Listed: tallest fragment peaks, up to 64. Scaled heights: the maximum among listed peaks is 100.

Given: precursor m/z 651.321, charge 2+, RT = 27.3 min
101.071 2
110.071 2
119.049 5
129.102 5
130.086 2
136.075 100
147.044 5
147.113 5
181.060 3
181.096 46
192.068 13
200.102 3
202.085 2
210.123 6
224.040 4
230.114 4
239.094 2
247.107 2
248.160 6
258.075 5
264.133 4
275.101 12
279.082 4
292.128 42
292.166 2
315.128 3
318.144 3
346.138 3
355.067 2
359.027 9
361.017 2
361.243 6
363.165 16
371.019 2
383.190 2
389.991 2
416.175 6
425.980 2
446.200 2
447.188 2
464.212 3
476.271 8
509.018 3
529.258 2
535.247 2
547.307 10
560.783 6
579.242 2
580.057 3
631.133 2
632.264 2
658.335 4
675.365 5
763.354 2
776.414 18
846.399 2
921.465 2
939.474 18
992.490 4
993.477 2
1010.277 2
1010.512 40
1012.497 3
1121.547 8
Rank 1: YQAYTQADLTK, probability 99%
Modified residues: none
Elemental formula: C58H88N14O20
Monoisotopic mass: 1300.6299 Da
Intensity explained: 68%
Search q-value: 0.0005
Peaks accounted for:
136.075 imm Y
292.128 b(2)
1010.512 y(9)
776.414 y(7)
939.474 y(8)
363.165 b(3)
275.101 b(2)-NH3
547.307 y(5)
476.271 y(4)
1121.547 y(10)-NH3
361.243 y(3)
560.783 y(10)-H2O²⁺
416.175 internal TQAD
248.160 y(2)
675.365 y(6)
147.113 y(1)
129.102 y(1)-H2O
230.114 internal TQ
658.335 y(6)-NH3
264.133 a(2)
346.138 b(3)-NH3
315.128 internal QAD
200.102 internal QA
464.212 internal QAYT
921.465 y(8)-H2O
130.086 y(1)-NH3
993.477 y(9)-NH3
101.071 imm Q

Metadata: The sample was digested using trypsin. MS instrument: Q Exactive HF.